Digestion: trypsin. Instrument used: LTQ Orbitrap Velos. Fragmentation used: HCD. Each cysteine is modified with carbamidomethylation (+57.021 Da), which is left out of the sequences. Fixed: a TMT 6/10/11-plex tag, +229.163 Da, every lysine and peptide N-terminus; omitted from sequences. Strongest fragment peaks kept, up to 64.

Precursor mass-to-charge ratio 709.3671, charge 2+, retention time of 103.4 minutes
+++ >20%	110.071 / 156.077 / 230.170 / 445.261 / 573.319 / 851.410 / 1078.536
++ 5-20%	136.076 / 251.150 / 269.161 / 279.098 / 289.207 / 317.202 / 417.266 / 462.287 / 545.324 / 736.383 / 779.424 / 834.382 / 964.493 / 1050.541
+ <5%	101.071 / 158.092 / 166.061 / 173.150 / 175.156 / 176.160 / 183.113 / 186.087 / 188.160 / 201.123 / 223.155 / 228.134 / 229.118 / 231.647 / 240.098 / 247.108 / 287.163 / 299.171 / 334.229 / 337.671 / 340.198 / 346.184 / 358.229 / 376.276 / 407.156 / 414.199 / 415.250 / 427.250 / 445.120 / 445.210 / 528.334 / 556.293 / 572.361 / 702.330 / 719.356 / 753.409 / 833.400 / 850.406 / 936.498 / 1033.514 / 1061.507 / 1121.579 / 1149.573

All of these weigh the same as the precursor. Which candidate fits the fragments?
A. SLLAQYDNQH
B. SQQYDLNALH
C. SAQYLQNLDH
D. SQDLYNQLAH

SQQYDLNALH, candidate B. Tally of matched b and y ions: 2 for A, 11 for B, 2 for C and 5 for D.

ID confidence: 99%
Fragment annotation: 101.071 immonium Q; 110.071 immonium H; 136.076 immonium Y; 156.077 y1; 158.092 int NA-CO; 186.087 int NA; 201.123 int DL-CO; 228.134 int LN; 229.118 int DL; 230.170 intact tag; 251.150 y2-H2O; 269.161 y2; 279.098 int YD; 289.207 a1; 299.171 int LNA; 317.202 b1; 340.198 y3; 407.156 int QYD; 414.199 int DLNA; 417.266 a2; 427.250 b2-H2O; 445.261 b2; 545.324 a3; 556.293 b3-NH3; 573.319 b3; 719.356 b4-NH3; 736.383 b4; 833.400 b5-H2O; 834.382 b5-NH3; 851.410 b5; 936.498 a6; 964.493 b6; 1050.541 a7; 1061.507 b7-NH3; 1078.536 b7; 1121.579 a8; 1149.573 b8